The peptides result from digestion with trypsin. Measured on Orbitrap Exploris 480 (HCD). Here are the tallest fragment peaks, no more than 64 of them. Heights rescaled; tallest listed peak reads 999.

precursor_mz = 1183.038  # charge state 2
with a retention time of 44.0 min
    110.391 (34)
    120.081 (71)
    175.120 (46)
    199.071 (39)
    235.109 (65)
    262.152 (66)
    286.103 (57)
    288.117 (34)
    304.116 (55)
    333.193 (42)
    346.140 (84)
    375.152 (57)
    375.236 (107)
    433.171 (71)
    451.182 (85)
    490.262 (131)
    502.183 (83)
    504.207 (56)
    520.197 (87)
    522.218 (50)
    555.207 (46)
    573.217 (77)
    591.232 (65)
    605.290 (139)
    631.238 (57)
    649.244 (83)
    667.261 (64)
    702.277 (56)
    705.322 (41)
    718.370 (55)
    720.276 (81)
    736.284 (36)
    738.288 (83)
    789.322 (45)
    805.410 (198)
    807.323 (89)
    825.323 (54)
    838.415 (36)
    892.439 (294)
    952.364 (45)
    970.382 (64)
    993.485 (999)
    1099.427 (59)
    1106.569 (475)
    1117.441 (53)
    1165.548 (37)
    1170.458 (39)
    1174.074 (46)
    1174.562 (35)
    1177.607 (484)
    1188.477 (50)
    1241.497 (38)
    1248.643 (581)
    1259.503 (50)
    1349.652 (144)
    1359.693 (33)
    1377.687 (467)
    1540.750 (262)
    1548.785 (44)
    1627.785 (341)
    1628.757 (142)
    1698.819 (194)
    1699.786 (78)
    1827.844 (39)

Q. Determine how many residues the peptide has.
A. Length: 22 residues.

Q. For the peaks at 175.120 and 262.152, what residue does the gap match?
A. Observed 87.032, residue mass 87.032, matched to serine (S).

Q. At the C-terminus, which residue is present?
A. R = arginine.

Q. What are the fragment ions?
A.
120.081	Imm-F
175.120	y(1)+
235.109	b(2)+
262.152	y(2)+
286.103	int SES-H2O
288.117	int SEA
304.116	int SES
346.140	b(3)-H2O+
375.152	int SSEA
375.236	y(3)+
433.171	b(4)-H2O+
451.182	b(4)+
490.262	y(4)+
605.290	y(5)+
649.244	b(6)-H2O+
667.261	b(6)+
718.370	y(6)+
720.276	b(7)-H2O+
738.288	b(7)+
805.410	y(7)+
807.323	b(8)-H2O+
825.323	b(8)+
892.439	y(8)+
970.382	b(9)-H2O+
993.485	y(9)+
1099.427	b(10)-H2O+
1106.569	y(10)+
1117.441	b(10)+
1170.458	b(11)-H2O+
1177.607	y(11)+
1188.477	b(11)+
1241.497	b(12)-H2O+
1248.643	y(12)+
1259.503	b(12)+
1377.687	y(13)+
1540.750	y(14)+
1627.785	y(15)+
1698.819	y(16)+
1827.844	y(17)+

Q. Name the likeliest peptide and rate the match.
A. FSESSEASYEAAITSSIDDLSR
Certainty: 0.99

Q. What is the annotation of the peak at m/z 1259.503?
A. The ion at m/z 1259.503 is b(12)+, corresponding to the first 12 residues (FSESSEASYEAA), charge 1+.